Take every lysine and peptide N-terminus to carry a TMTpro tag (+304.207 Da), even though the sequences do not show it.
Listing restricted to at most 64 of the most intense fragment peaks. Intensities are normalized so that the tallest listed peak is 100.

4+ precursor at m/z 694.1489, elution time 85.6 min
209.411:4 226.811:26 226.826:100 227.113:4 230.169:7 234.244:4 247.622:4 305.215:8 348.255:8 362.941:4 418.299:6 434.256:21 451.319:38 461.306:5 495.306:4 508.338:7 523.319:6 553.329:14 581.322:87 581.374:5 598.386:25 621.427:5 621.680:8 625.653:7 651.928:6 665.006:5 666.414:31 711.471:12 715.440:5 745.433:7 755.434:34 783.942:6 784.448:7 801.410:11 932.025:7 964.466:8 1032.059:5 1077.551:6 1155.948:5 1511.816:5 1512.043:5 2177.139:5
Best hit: AFYDYLKGPQAAEIFK
Assignment confidence: 99%
Other possibilities: none
Modified residues: only the fixed ones | Calculated monoisotopic mass: 2772.5672 Da | Intensity explained: 32% | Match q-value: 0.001 | Observed mass: 2772.566 Da | Order not shown by the fragments: A1-F2, Y3-D4, P9-A11, A12-E13
Assigned peaks:
ion	m/z
y1+	451.32
y2+	598.39
y3+	711.47
b2+	523.32
b4+	801.41
b5+	964.47
b6+	1077.55
b7++	755.43
b8++	783.94
b11++	932.03
b13++	1032.06
a1+	348.26
int. KGPQ	715.44
whole tag	305.22
b8++ 13C	784.45

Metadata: The proteins were cleaved with trypsin. Data acquired on Orbitrap Fusion Lumos.